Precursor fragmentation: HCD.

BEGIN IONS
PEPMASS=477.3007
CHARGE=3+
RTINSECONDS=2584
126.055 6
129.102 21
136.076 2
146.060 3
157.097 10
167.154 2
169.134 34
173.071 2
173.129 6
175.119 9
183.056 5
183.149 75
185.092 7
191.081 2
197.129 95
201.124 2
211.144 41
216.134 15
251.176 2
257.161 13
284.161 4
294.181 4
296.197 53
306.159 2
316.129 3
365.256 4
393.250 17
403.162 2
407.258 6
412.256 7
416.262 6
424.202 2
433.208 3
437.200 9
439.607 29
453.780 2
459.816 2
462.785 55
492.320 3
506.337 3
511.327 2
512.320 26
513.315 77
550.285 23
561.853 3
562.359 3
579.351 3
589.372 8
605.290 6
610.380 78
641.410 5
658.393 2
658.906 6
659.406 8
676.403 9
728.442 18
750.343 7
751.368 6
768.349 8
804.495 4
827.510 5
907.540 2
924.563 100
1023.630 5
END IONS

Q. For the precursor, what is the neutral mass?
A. 1428.880 Da, which is the difference m/z − 1.00728 multiplied by 3.

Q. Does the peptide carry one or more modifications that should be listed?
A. No, there is none to report.

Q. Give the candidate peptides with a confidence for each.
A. LPPVVPVSKPGALR - 0.99

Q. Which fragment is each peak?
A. int PV-CO 169.134 | y1 175.119 | a2 183.149 | int PV 197.129 | b2 211.144 | int SK 216.134 | y5++ 257.161 | int PVS 284.161 | int PPV 294.181 | int PVV 296.197 | int PPVV 393.250 | y12+++ 407.258 | int PVSK 412.256 | y4 416.262 | y13+++ 439.607 | y9-H2O++ 453.780 | y9++ 462.785 | int PVVPV 492.320 | b5 506.337 | y10++ 512.320 | y5 513.315 | y11++ 561.853 | y11++ isotope 562.359 | int PVVPVS 579.351 | int PPVVPV 589.372 | y12++ 610.380 | y6 641.410 | y13++ 658.906 | y13++ isotope 659.406 | y7 728.442 | y8 827.510 | y9-NH3 907.540 | y9 924.563 | y10 1023.630